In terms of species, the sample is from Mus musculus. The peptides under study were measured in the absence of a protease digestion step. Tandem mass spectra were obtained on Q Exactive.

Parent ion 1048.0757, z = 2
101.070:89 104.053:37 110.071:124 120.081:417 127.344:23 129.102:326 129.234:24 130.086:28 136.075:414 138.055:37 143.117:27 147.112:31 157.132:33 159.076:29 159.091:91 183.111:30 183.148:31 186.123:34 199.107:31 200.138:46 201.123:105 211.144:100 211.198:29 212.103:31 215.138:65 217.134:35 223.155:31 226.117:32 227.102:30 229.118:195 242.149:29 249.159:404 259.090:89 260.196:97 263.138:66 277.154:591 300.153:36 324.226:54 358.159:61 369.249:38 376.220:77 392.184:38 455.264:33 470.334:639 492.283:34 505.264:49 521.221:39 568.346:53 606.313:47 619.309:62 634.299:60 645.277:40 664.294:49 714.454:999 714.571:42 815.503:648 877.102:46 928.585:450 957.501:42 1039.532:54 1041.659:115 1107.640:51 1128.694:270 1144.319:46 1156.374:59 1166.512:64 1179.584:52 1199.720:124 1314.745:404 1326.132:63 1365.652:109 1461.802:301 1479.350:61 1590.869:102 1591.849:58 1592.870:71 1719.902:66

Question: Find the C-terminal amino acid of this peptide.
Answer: K (lysine).

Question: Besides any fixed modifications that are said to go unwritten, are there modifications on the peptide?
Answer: None.

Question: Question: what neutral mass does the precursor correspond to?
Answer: Taking the proton mass 1.00728 off the m/z and then multiplying by 2 gives 2094.137 Da.

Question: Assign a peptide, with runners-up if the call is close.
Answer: LYVEEFDASLLTPFPLLK, almost certain, 99%

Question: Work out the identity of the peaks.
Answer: 147.112 y1 | 260.196 y2 | 470.334 y4 | 714.454 y6 | 815.503 y7 | 928.585 y8 | 1041.659 y9 | 1128.694 y10 | 1199.720 y11 | 1314.745 y12 | 1590.869 y14 | 1719.902 y15 | 277.154 b2 | 376.220 b3 | 505.264 b4 | 634.299 b5 | 129.102 y1-H2O | 130.086 y1-NH3 | 249.159 a2 | 606.313 a5 | 159.076 internal AS | 183.111 internal SL-H2O | 183.148 internal PL-CO | 199.107 internal TP | 201.123 internal SL | 211.144 internal PL | 215.138 internal LT | 229.118 internal VE | 259.090 internal EE | 263.138 internal YV | 324.226 internal PLL | 358.159 internal VEE | 455.264 internal PFPL | 521.221 internal YVEE | 568.346 internal PFPLL | 120.081 immonium F | 136.075 immonium Y

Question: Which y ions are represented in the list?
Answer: y1, y2, y4, y6, y7, y8, y9, y10, y11, y12, y14 and y15.

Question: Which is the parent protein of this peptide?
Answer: Glutathione S-transferase A1 (Gsta1, P13745), residues 165 to 182; it is shared, with other genes numbering 2.

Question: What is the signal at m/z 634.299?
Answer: The signal at m/z 634.299 corresponds to b5, namely the first 5 residues (LYVEE), charge 1+.